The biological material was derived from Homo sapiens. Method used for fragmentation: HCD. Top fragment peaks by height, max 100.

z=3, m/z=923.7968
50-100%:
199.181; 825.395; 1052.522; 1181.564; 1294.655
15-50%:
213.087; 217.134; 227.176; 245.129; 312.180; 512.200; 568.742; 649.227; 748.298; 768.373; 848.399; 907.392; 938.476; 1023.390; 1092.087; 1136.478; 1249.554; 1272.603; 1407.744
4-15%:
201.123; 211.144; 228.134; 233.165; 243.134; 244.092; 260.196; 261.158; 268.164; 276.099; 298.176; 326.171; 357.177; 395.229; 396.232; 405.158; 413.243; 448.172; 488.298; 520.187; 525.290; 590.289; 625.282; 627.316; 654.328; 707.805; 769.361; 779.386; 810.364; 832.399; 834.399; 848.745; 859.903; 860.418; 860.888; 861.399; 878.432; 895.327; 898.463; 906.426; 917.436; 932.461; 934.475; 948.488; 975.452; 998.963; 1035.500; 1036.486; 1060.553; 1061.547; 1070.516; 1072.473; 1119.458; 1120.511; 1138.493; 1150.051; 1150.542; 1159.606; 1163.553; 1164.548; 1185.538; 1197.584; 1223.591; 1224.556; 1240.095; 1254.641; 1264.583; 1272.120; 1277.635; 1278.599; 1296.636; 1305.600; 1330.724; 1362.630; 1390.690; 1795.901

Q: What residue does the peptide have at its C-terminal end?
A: Arginine, written R.

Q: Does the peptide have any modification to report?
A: Yes, it bears carbamidomethylation on C5 and oxidation on M9.

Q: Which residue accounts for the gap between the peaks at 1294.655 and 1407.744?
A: The spacing comes out at 113.089. That corresponds to leucine or isoleucine (L/I), residue mass 113.084.

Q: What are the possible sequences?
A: {"IIPFC[Carbamidomethyl]DEVM[Oxidation]QLLLENLGNENVHR": "99%"}

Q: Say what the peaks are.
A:
- 825.395: y7
- 199.181: a2
- 1294.655: y11
- 1052.522: y9
- 1181.564: y10
- 217.134: PF-28 internal
- 1407.744: y12
- 748.298: PFC[Carbamidomethyl]DEV internal
- 1249.554: b10
- 312.180: y2
- 938.476: y8
- 227.176: b2
- 649.227: PFC[Carbamidomethyl]DE internal
- 768.373: y6
- 245.129: PF internal
- 243.134: LE internal
- 520.187: PFC[Carbamidomethyl]D internal
- 1164.548: y10-17
- 525.290: y4
- 1277.635: y11-17
- 1163.553: y10-18
- 654.328: y5
- 244.092: EN internal
- 405.158: PFC[Carbamidomethyl] internal
- 1272.120: y21(2+)
- 1390.690: y12-17
- 1223.591: y20(2+)
- 1362.630: b11
- 1035.500: y9-17
- 1150.051: y19(2+)
- 276.099: M[Oxidation]Q internal
- 357.177: LEN internal
- 211.144: IP internal
- 228.134: NL internal
- 1795.901: y15
- 898.463: y15(2+)

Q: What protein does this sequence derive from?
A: Importin subunit beta-1 (KPNB1, Q14974), residues 685 to 707.